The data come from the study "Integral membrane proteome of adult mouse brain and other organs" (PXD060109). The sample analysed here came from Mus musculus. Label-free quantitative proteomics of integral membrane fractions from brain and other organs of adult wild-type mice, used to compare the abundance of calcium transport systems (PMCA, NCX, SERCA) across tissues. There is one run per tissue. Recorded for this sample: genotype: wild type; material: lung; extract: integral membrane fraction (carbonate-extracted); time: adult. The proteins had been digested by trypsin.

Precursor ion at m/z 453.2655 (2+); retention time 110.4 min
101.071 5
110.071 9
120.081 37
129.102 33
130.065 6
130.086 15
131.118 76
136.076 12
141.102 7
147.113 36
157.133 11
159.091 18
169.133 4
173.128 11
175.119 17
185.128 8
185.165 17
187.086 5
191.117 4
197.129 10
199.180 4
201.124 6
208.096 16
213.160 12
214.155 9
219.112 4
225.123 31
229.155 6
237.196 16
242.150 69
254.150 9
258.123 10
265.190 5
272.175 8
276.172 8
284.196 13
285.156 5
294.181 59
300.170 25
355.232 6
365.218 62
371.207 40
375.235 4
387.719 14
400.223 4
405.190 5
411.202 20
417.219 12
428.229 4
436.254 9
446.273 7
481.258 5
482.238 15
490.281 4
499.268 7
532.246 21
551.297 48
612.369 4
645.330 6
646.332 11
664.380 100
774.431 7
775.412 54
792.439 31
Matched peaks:
y1 +K: 147.113
y2 +F: 294.181
y3 +A: 365.218
y4 +W: 551.297
y5 +L: 664.380
y6 +Q: 792.439
b2 +LQ: 242.150
b3 +L: 355.232
y1-H2O: 129.102
y1-NH3: 130.086
y2-H2O: 276.172
y6-NH3: 775.412
b2-NH3: 225.123
a2: 214.155
internal AF-CO: 191.117
internal AF: 219.112
internal WA: 258.123
internal LW-CO: 272.175
internal LW: 300.170
internal LWA: 371.207
internal WAF: 405.190
internal QLW: 428.229
internal QLWA: 499.268
Imm-Q: 101.071
Imm-F: 120.081
Imm-W: 159.091
Interpretation: LQLWAFK
Conf.: very high, 99%
Runners-up: none in contention
Chemical formula: C46H68N10O9 | Precursor error: -0.7 ppm | Matched intensity: 63% | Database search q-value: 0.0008 | Observed mass: 904.516 Da